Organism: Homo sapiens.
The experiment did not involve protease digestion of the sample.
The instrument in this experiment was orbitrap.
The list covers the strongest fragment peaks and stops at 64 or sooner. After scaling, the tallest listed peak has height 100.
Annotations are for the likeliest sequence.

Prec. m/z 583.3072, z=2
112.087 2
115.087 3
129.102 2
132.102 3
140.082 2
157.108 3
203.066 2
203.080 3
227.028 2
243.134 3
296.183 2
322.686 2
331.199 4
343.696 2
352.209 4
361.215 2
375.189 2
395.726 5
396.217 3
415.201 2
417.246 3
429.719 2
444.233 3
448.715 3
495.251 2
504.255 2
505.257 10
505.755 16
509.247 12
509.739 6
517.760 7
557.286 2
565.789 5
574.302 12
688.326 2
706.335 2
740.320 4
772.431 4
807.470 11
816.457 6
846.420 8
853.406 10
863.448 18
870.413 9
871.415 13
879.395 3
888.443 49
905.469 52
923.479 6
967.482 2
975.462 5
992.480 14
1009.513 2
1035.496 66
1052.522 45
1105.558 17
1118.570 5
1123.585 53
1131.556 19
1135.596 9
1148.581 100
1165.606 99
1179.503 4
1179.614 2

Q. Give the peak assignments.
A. R-NH3 immonium = 112.087; y1+ = 132.102; y2-H2O+ = 243.134; b2-NH3+ = 296.183; b5-NH3++ = 343.696; b5++ = 352.209; b6++ = 395.726; b7-H2O++ = 444.233; y8++ = 505.257; b8-NH3++ = 509.247; b8++ = 517.760; p-H2O++ = 574.302; y6-H2O+ = 688.326; y6+ = 706.335; b6-H2O+ = 772.431; y7+ = 853.406; b7-NH3+ = 888.443; b7+ = 905.469; y8-NH3+ = 992.480; y8+ = 1009.513; p+ = 1165.606

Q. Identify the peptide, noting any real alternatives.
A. RRFSRSDEL
Certainty: very strong, 99%

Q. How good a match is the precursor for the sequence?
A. Taking 583.3073 as the calculated m/z, the error equals -0.1 ppm.